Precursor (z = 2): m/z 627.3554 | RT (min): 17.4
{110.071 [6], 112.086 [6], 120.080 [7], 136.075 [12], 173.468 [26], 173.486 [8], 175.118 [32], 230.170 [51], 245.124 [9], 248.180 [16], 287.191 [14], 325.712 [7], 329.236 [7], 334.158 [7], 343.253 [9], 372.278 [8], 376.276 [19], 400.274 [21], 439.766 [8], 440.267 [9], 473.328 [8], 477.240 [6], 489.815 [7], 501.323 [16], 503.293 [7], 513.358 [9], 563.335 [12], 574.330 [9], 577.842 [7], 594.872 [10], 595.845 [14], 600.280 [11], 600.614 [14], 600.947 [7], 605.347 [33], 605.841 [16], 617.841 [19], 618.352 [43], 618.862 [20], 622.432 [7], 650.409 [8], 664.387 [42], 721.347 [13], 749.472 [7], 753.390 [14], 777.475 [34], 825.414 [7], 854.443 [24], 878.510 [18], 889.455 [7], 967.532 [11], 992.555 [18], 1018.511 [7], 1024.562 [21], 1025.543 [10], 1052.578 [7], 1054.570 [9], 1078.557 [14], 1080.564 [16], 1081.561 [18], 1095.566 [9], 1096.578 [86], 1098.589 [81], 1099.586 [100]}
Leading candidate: [+229.1629]-GITYLTNSR
Probability: 99%
Mods: a TMT 6/10/11-plex tag on the N-terminus | Calculated monoisotopic mass: 1252.6978 Da | Share of listed intensity explained: 35% | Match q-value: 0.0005
Ions assigned:
- Imm-R-NH3, 112.09
- Imm-Y, 136.08
- y1, 175.12
- whole tag, 230.17
- y2-NH3, 245.12
- b1, 287.19
- a2, 372.28
- b2, 400.27
- a3, 473.33
- y4, 477.24
- b3, 501.32
- parent-H2O++, 618.35
- b4, 664.39
- a5, 749.47
- y6, 753.39
- b5, 777.48
- y7, 854.44
- b6, 878.51
- y8, 967.53
- b7, 992.56

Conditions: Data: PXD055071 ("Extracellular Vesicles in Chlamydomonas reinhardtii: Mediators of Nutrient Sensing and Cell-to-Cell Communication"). The sample originates from Chlamydomonas reinhardtii. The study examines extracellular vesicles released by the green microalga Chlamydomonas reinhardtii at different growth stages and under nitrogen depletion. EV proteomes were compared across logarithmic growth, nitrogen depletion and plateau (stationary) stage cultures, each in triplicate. Conditions of this sample: material: extracellular vesicles from culture medium. Protease for the digest: trypsin. The spectra come from Orbitrap Fusion, and fragmentation was by HCD.